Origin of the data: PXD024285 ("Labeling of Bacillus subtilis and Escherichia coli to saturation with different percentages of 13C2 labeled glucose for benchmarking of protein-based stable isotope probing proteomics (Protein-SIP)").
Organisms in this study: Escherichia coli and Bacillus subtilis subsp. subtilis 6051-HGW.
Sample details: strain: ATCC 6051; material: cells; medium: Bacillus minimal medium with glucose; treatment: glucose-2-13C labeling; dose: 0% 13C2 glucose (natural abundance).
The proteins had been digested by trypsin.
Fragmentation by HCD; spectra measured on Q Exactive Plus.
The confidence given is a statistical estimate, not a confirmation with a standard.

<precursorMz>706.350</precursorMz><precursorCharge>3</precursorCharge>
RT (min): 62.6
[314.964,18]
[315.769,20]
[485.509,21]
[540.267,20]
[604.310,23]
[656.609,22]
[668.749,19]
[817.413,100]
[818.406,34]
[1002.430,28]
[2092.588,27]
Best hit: NVMREDEAGKGLPVEDVMK
Certainty: tentative
Peak annotations: {"y7": 817.413, "b9": 1002.430, "internal PVEDV": 540.267}